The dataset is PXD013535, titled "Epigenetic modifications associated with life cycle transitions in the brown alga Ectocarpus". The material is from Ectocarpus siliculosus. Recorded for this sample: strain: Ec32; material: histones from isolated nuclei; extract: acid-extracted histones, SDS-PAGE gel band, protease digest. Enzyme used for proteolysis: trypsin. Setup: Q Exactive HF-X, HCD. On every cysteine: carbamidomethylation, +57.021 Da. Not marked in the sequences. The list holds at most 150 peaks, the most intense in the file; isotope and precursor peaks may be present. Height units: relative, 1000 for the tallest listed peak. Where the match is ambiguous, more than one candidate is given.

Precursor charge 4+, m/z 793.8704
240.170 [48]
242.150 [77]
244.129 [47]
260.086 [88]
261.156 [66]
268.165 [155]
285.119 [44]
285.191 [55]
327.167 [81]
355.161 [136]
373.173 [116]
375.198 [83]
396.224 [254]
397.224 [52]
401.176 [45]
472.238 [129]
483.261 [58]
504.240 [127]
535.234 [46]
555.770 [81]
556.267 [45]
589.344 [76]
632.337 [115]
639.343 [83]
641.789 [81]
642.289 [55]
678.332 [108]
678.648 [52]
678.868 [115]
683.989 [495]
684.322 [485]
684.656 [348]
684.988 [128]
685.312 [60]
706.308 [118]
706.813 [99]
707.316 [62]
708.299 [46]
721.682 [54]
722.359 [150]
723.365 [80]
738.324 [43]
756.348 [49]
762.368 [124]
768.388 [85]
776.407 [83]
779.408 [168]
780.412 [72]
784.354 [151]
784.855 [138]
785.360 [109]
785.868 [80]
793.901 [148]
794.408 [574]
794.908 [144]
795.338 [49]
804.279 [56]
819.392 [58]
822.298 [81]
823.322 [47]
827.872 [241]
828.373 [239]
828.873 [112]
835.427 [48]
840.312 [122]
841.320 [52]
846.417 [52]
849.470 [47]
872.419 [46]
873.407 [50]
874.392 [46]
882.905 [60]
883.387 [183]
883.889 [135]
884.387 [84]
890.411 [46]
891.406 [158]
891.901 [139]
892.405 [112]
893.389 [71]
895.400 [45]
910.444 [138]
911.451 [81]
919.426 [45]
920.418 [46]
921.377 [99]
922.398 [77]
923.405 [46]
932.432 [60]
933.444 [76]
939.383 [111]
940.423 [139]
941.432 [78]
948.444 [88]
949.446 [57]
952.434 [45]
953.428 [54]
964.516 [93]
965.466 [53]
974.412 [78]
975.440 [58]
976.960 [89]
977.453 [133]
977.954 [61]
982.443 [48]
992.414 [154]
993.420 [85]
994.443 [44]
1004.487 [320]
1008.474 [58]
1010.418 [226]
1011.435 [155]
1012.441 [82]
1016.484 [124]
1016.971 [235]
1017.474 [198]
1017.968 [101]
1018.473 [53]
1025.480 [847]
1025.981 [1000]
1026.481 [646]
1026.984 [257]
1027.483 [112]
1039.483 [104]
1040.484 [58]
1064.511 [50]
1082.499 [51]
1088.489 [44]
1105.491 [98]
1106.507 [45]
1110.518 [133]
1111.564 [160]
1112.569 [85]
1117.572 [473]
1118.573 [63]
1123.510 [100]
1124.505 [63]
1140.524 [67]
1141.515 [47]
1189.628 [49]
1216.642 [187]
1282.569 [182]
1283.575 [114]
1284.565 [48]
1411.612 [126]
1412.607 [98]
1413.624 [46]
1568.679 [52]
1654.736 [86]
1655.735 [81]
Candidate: GGSTGYDMAVALPGLQSGVEGDAEMFKENNK (very high)
Modifications: none
Mass error: +1.1 ppm
Matched intensity: 62%
Bonds covered: 18 of 30
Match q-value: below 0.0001
Peak identities: 261.156 [y(2)] | 375.198 [y(3)] | 504.240 [y(4)] | 632.337 [y(5)] | 779.408 [y(6)] | 910.444 [y(7)] | 1039.483 [y(8)] | 1110.518 [y(9)] | 555.770 [y(9)^2+] | 1282.569 [y(11)] | 641.789 [y(11)^2+] | 1411.612 [y(12)] | 706.308 [y(12)^2+] | 784.354 [y(14)^2+] | 1654.736 [y(15)] | 827.872 [y(15)^2+] | 948.444 [y(17)^2+] | 976.960 [y(18)^2+] | 1025.480 [y(19)^2+] | 683.989 [y(19)^3+] | 721.682 [y(20)^3+] | 840.312 [b(9)] | 939.383 [b(10)] | 1010.418 [b(11)] | 1123.510 [b(12)] | 244.129 [y(2)-NH3] | 762.368 [y(6)-NH3] | 882.905 [y(16)-H2O^2+] | 883.387 [y(16)-NH3^2+] | 1016.484 [y(19)-H2O^2+] | 1016.971 [y(19)-NH3^2+] | 285.119 [b(4)-H2O] | 822.298 [b(9)-H2O] | 921.377 [b(10)-H2O] | 992.414 [b(11)-H2O] | 1105.491 [b(12)-H2O] | 242.150 [internal LQ] | 268.165 [internal LPG] | 373.173 [internal SGVE] | 396.224 [internal PGLQ] | 397.224 [internal PGLQ 13C] | 556.267 [y(9)^2+ 13C] | 642.289 [y(11)^2+ 13C] | 684.322 [y(19)^3+ 13C] | 684.656 [y(19)^3+ 13C2] | 684.988 [y(19)^3+ 13C3] | 706.813 [y(12)^2+ 13C] | 707.316 [y(12)^2+ 13C2] | 780.412 [y(6) 13C] | 784.855 [y(14)^2+ 13C] | 785.360 [y(14)^2+ 13C2] | 785.868 [y(14)^2+ 13C3] | 828.373 [y(15)^2+ 13C] | 828.873 [y(15)^2+ 13C2] | 841.320 [b(9) 13C] | 883.889 [y(16)-NH3^2+ 13C] | 884.387 [y(16)-NH3^2+ 13C2] | 911.451 [y(7) 13C] | 977.453 [y(18)^2+ 13C] | 977.954 [y(18)^2+ 13C2] | 993.420 [b(11)-H2O 13C] | 1017.474 [y(19)-NH3^2+ 13C] | 1017.968 [y(19)-NH3^2+ 13C2] | 1018.473 [y(19)-NH3^2+ 13C3] | 1025.981 [y(19)^2+ 13C] | 1026.481 [y(19)^2+ 13C2] | 1026.984 [y(19)^2+ 13C3] | 1040.484 [y(8) 13C] | 1124.505 [b(12) 13C] | 1283.575 [y(11) 13C] | 1412.607 [y(12) 13C] | 1655.735 [y(15) 13C]